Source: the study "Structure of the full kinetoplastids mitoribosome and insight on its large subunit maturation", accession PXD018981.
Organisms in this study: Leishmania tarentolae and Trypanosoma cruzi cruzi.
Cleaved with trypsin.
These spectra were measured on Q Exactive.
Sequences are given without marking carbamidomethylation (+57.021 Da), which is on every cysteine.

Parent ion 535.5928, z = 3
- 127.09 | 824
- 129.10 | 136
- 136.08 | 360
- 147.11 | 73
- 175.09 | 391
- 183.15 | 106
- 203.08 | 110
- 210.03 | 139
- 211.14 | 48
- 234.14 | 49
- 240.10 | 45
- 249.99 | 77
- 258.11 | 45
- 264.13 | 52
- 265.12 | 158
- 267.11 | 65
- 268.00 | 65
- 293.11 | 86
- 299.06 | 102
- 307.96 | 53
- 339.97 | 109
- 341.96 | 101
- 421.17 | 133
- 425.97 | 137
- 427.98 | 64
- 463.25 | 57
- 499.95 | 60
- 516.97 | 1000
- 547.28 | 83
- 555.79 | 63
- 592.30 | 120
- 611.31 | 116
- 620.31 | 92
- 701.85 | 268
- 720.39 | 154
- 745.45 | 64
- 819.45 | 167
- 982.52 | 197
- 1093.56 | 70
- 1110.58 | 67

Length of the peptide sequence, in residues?
Length: 13 residues.

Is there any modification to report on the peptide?
No, none.

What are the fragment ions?
y1 +K at 147.11, y2 +S at 234.14, y4 +QT at 463.25, y5 +E at 592.30, y6 +K at 720.39, y7 +V at 819.45, y8 +Y at 982.52, y9 +Q at 1110.58, y9^2 at 555.79, y10^2 +E at 620.31, y11^2 +Y at 701.85, b2 +AM at 203.08, y1-H2O at 129.10, y9-NH3 at 1093.56, y9-NH3^2 at 547.28, y10-H2O^2 at 611.31, a2 at 175.09, int. YEQ at 421.17, Y immonium at 136.08

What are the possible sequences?
AMYEQYVKEQTSK
Estimated probability: 0.99

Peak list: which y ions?
y1, y2, y4, y5, y6, y7, y8, y9, y10 and y11.

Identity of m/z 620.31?
Ion y10^2 is the peak at m/z 620.31: the last 10 residues (EQYVKEQTSK), charge 2+.

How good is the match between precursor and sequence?
Error +0.8 ppm vs. calculated m/z 535.5923.